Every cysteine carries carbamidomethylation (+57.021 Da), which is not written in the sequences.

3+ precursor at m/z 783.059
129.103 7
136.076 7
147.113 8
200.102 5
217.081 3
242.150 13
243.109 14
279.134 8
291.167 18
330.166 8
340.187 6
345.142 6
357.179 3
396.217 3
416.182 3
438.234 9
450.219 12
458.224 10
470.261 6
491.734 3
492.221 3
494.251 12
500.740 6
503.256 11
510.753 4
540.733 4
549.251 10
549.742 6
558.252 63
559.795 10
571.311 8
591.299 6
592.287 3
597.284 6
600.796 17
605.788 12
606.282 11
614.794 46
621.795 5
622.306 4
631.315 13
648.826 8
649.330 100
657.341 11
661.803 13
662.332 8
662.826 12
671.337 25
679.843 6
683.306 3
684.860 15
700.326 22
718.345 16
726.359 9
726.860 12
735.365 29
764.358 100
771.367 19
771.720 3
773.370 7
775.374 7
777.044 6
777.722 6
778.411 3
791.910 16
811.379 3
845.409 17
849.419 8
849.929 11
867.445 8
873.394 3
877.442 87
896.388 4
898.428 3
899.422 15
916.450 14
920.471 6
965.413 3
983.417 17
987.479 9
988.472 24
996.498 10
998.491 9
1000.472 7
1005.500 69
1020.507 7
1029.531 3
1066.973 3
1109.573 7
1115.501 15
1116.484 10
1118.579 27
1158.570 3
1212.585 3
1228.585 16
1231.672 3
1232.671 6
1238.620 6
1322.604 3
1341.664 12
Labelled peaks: {"147.113": "y1", "291.167": "y3", "438.234": "y4", "649.330": "y6", "764.358": "y7", "877.442": "y8", "1005.500": "y9", "503.256": "y9(2+)", "1118.579": "y10", "559.795": "y10(2+)", "1231.672": "y11", "243.109": "b2", "700.326": "b6", "771.367": "b7", "899.422": "b8", "450.219": "b8(2+)", "1000.472": "b9", "500.740": "b9(2+)", "1115.501": "b10", "558.252": "b10(2+)", "1228.585": "b11", "614.794": "b11(2+)", "1341.664": "b12", "671.337": "b12(2+)", "735.365": "b13(2+)", "791.910": "b14(2+)", "849.419": "b15(2+)", "129.103": "y1-H2O", "631.315": "y6-H2O", "494.251": "y9-H2O(2+)", "683.306": "b6-NH3", "491.734": "b9-H2O(2+)", "492.221": "b9-NH3(2+)", "549.251": "b10-H2O(2+)", "549.742": "b10-NH3(2+)", "605.788": "b11-H2O(2+)", "606.282": "b11-NH3(2+)", "662.332": "b12-H2O(2+)", "662.826": "b12-NH3(2+)", "726.359": "b13-H2O(2+)", "726.860": "b13-NH3(2+)", "777.044": "precursor-NH3(3+)", "200.102": "int(AQ)", "217.081": "int(TD)", "242.150": "int(LQ)", "330.166": "int(TDL)", "345.142": "int(QTD)", "357.179": "int(QID)", "458.224": "int(KDDV)", "470.261": "int(DLLQ)", "849.929": "b15(2+) 13C", "1232.671": "y11 13C"}
Assignment: NQKDDVAQTDLLQIDPNFGSK isolated at M+1
Confidence in the match: 90%
Also possible: none
Modifications: none; Monoisotopic mass: 2345.1499 Da; Cleavages seen: 14 of 20; Protein: Amino acid transporter heavy chain SLC3A2 (SLC3A2, P08195); Residues: 267-287; Precursor neutral mass: 2346.155 Da (M+1 peak)

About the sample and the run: Sampled organism(s): Homo sapiens. Digest: trypsin. The spectra were recorded with HCD fragmentation.